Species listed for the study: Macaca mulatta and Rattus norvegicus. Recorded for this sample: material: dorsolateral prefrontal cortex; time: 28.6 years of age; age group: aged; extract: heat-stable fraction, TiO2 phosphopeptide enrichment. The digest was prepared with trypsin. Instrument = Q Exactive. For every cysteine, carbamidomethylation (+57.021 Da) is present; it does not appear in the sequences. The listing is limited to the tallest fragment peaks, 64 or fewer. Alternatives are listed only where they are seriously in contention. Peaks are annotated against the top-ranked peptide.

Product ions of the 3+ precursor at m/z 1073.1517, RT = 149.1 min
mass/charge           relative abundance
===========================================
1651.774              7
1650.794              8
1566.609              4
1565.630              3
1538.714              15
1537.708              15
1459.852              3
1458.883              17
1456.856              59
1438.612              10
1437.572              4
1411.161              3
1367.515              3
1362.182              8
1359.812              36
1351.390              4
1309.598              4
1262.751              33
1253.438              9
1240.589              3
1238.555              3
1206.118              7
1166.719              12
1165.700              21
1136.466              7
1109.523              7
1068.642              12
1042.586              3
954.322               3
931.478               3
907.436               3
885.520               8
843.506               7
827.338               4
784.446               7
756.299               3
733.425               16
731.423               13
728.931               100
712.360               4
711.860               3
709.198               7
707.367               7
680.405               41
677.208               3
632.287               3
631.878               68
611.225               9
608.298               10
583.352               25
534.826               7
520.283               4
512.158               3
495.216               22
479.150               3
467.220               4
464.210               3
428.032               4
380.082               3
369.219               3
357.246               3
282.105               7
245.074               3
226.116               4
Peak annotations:
| m/z | ion |
|---|---|
| 728.93 | y13++ |
| 631.88 | y11++ |
| 1456.86 | y13 |
| 680.41 | y12++ |
| 1359.81 | y12 |
| 1262.75 | y11 |
| 583.35 | y10++ |
| 1165.70 | y10 |
| 1068.64 | y9 |
| 611.23 | b6-H3PO4 |
| 1206.12 | y22-H3PO4++ |
| 709.20 | b6 |
| 534.83 | y9++ |
| 784.45 | y14-NH3++ |
| 843.51 | y7 |
| 1351.39 | b12-H3PO4 |
| 226.12 | int QP |
| 520.28 | y4 |
| 512.16 | b5-H3PO4 |
| 479.15 | int PS(+79.97)DV |
| 380.08 | int DPS(+79.97) |
| 1042.59 | y19++ |
| 245.07 | int DE |
Best hit: DDPS(+79.97)DVT(+79.97)DEDEALAQPPPPPKLPLPTFR
Confidence: fairly confident, 90%
Alternative assignments: n/a
Calculated monoisotopic mass: 3216.4305 Da; Mass error: +0.9 ppm; Backbone bonds with an ion: 9 of 27; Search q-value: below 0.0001; Measured neutral mass: 3216.433 Da